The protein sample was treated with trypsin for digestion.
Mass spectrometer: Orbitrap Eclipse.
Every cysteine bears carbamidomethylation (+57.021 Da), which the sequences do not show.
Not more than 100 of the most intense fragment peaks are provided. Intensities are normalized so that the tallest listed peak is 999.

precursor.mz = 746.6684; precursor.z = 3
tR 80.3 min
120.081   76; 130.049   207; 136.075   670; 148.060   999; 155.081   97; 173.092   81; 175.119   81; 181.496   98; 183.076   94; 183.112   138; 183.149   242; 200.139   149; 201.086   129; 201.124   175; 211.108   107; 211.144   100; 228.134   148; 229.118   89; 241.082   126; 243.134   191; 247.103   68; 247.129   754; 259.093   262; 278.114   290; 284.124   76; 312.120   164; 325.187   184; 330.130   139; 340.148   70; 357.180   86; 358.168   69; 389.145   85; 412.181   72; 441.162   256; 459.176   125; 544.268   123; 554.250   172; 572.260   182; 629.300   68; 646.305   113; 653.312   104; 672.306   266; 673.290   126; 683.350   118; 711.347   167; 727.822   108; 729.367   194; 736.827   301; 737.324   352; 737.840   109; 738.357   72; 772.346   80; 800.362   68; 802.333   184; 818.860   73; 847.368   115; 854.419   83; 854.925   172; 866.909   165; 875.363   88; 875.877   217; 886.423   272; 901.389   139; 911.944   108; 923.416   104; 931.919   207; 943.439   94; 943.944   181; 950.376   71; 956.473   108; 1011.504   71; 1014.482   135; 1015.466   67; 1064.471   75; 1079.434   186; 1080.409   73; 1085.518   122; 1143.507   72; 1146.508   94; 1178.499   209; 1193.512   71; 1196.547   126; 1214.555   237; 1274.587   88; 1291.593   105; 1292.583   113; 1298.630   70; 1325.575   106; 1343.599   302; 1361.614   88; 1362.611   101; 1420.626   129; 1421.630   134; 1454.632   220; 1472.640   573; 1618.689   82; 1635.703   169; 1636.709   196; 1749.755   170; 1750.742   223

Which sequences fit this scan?
EAEELVEREEEEYNIEVE (99%)

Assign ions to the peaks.
130.049 is y1-H2O, 136.075 is imm(Y), 148.060 is y1, 173.092 is a2, 183.076 is b2-H2O, 200.139 is int NI-CO, 201.086 is b2, 228.134 is int NI, 229.118 is y2-H2O, 241.082 is int EE-H2O, 243.134 is int EL, 247.129 is y2, 259.093 is int EE, 278.114 is int YN, 312.120 is b3-H2O, 330.130 is b3, 357.180 is int NIE, 358.168 is y3-H2O, 441.162 is b4-H2O, 459.176 is b4, 554.250 is b5-H2O, 572.260 is b5, 653.312 is b6-H2O, 672.306 is b11++, 727.822 is b12-H2O++, 736.827 is b12++, 737.324 is b12++ isotope, 800.362 is b7, 875.363 is b14++, 923.416 is b15-NH3++, 931.919 is b15++, 956.473 is b8, 1085.518 is b9, 1196.547 is b10-H2O, 1214.555 is b10, 1325.575 is b11-H2O, 1343.599 is b11, 1420.626 is y11-H2O, 1421.630 is y11-NH3, 1454.632 is b12-H2O, 1472.640 is b12, 1618.689 is b13-NH3, 1635.703 is b13, 1636.709 is b13 isotope, 1749.755 is b14